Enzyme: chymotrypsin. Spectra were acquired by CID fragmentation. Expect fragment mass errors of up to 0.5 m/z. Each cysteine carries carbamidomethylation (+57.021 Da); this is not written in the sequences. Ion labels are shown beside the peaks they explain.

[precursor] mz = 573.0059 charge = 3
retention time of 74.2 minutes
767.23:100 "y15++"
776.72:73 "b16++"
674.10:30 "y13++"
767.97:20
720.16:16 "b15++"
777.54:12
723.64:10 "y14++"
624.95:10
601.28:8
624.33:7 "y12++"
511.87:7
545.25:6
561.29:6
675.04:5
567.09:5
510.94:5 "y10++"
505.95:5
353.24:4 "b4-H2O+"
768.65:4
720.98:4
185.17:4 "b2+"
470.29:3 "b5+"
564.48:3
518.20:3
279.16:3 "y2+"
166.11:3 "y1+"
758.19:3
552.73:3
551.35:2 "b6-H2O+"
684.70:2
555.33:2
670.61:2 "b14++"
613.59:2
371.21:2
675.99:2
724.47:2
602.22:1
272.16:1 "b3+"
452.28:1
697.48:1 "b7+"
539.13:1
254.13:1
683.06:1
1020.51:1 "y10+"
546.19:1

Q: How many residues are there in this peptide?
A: It contains 17 residues.

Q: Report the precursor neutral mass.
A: The m/z less the proton mass (1.00728), all multiplied by 3, is 1715.996 Da.

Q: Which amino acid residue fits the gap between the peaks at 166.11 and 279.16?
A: The gap comes to 113.05. The residue that fits is leucine or isoleucine (L/I), residue mass 113.08.

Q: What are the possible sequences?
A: {"AISVVVKPSSTRGGVLF": "confident"}

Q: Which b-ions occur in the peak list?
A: b2, b3, b5, b7, b14, b15 and b16.

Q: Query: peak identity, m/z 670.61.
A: You are looking at b14++ at m/z 670.61, which corresponds to the first 14 residues (AISVVVKPSSTRGG), charge 2+.

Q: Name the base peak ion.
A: What appears at m/z 767.23 is y15++, namely the last 15 residues (SVVVKPSSTRGGVLF), charge 2+.